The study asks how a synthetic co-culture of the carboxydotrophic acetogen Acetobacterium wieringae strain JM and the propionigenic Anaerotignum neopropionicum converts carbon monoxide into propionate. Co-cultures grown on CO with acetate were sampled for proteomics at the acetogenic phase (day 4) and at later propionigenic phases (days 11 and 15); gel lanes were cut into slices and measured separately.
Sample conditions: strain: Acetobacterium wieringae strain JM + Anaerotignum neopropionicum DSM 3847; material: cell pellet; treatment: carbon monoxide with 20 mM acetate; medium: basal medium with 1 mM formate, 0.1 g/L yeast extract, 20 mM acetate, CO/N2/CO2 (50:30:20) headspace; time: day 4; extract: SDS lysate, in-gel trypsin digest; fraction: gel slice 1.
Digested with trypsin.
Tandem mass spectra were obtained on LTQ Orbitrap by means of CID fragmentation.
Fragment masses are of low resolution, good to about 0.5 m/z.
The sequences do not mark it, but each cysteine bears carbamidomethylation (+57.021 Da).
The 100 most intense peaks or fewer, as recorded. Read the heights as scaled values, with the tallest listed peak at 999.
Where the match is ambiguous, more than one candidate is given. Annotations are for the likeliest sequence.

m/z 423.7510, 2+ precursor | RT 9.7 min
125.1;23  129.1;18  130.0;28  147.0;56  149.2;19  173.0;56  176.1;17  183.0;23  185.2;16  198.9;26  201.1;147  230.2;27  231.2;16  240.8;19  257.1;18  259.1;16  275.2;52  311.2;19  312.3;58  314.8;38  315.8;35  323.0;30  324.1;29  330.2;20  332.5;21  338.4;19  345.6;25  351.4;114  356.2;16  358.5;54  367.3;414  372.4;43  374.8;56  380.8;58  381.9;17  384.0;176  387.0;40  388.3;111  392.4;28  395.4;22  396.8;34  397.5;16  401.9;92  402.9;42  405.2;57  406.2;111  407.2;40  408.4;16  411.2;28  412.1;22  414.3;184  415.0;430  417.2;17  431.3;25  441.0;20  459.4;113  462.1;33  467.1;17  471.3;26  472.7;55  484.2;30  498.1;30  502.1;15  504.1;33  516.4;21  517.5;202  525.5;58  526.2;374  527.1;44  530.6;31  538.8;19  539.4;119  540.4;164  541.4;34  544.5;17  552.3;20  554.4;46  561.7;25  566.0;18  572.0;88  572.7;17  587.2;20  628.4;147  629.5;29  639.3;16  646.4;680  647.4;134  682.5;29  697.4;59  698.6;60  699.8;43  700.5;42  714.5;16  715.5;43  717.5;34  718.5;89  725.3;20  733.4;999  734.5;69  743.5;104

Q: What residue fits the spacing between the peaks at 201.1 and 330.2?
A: The residue mass of glutamate (E) is 129.0, which matches the gap of 129.1.

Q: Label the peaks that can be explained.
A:
- 275.2: y2
- 388.3: y3
- 517.5: y4
- 646.4: y5
- 733.4: y6
- 367.3: y6^2
- 201.1: b2
- 330.2: b3
- 700.5: b6
- 130.0: y1-NH3
- 628.4: y5-H2O
- 183.0: b2-H2O
- 415.0: prec-H2O^2
- 629.5: y5-H2O M+1
- 647.4: y5 M+1
- 734.5: y6 M+1

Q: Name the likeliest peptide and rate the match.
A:
  ISEELKK [very strong]

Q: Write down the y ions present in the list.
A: y2, y3, y4, y5 and y6.

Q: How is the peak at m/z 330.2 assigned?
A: The annotation at m/z 330.2 is b3, which stands for the first 3 residues (ISE), charge 1+.

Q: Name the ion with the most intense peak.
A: At m/z 733.4 the ion is y6, which denotes the last 6 residues (SEELKK), charge 1+.

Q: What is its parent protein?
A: UvrABC system protein C (uvrC, A0A136WFS8, Anaerotignum neopropionicum), residues 4 to 10; the same sequence is also encoded elsewhere (other genes: 1).